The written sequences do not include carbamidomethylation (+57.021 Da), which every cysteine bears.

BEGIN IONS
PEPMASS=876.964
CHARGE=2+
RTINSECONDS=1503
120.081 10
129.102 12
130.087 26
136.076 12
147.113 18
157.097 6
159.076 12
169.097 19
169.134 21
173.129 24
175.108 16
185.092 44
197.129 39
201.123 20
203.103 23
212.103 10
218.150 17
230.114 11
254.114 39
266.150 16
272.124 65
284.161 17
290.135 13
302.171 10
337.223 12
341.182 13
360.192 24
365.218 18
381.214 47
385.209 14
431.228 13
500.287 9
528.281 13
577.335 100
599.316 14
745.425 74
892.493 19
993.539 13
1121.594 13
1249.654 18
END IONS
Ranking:
1) TTSLTGAGATFPAPVYAK, probability 99%
Modifications: none; Monoisotopic mass: 1751.9094 Da; Matched intensity: 89%; Bond coverage: 11 of 17; Precursor neutral mass: 1751.913 Da; Termini: one end was not made by the enzyme; Residues whose order the peaks leave open: L4-T5, G6-A7, G8-A9, P12-A13, P14-V15
Explained peaks:
577.335,y5
745.425,y7
272.124,b3-H2O
381.214,y3
185.092,b2-H2O
197.129,internal-PV
130.087,y1-NH3
360.192,internal-PVY
203.103,b2
169.134,internal-PV-CO
201.123,y2-NH3
169.097,internal-PA
892.493,y8
365.218,internal-PAPV
1249.654,y13
147.113,y1
218.150,y2
284.161,internal-TSL-H2O
266.150,internal-PAP
175.108,a2
385.209,b4-H2O
599.316,internal-PAPVYA
1121.594,y11
290.135,b3
528.281,internal-PAPVY
993.539,y9
431.228,internal-APVY
129.102,y1-H2O
136.076,Imm-Y
159.076,internal-TG
230.114,internal-TGA
120.081,Imm-F
302.171,internal-TSL
212.103,internal-TGA-H2O

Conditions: Digestion of the proteins employed trypsin. MS/MS acquired on Q Exactive.